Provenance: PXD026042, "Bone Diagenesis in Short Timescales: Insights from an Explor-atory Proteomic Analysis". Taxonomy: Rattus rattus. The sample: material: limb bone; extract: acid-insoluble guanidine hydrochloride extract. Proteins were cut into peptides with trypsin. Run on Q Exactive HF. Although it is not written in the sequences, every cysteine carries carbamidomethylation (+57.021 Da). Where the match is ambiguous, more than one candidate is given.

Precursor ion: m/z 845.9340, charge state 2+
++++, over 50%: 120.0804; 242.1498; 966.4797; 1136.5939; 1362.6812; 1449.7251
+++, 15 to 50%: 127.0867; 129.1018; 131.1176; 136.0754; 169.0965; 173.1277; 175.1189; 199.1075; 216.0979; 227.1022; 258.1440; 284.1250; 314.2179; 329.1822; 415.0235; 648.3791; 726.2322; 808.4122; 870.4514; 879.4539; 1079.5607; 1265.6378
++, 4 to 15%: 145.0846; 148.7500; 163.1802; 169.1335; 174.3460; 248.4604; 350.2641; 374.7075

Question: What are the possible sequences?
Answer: IQSPEGLSACGGFLVR
Confidence: confident, 99%

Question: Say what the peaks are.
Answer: [(175.1189, "y1"), (648.3791, "y6"), (808.4122, "y7"), (879.4539, "y8"), (966.4797, "y9"), (1079.5607, "y10"), (1136.5939, "y11"), (1265.6378, "y12"), (1362.6812, "y13"), (1449.7251, "y14"), (242.1498, "b2"), (329.1822, "b3"), (199.1075, "internal PE-CO"), (216.0979, "internal QS"), (227.1022, "internal PE"), (258.1440, "internal GLS"), (284.1250, "internal PEG"), (120.0804, "immonium F")]

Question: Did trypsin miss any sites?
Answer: The peptide contains none.